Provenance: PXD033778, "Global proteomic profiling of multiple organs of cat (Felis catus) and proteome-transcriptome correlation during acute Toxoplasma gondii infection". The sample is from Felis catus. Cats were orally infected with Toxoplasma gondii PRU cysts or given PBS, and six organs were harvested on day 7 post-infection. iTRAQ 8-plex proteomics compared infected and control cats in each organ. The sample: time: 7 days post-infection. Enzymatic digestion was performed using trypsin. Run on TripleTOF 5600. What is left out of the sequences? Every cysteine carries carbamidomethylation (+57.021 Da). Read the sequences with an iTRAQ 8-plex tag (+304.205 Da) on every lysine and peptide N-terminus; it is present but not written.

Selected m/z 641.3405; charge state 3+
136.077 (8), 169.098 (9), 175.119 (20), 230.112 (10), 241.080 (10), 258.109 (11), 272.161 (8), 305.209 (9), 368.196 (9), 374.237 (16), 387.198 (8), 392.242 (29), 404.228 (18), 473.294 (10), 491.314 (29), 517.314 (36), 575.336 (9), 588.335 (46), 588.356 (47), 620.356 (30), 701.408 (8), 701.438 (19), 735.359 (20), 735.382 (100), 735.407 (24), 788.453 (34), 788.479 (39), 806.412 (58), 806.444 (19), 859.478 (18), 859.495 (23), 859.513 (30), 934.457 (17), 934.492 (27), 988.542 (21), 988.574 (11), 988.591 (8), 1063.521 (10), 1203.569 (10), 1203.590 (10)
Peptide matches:
1. SVEDAQEASLALTQR, confident, 99%
Modified residues: only the fixed ones; Monoisotopic mass: 1921.0059 Da; Mass error: -3.3 ppm; Matched intensity: 64%; Bonds covered: 13 of 14; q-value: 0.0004; Protein match: Collagen type VI alpha 3 chain (COL6A3, A0ABI7X184); Order not shown by the fragments: T13-Q14
Peak identities:
175.119,y1
230.112,int(TQ)
258.109,int(QE)
272.161,int(ASL)
387.198,y3-NH3
392.242,b1
404.228,y3
473.294,b2-H2O
491.314,b2
517.314,y4
588.356,y5
620.356,b3
701.438,y6
735.382,b4
788.453,y7
806.412,b5
859.495,y8
934.492,b6
988.542,y9
1063.521,b7
1203.569,b9-H2O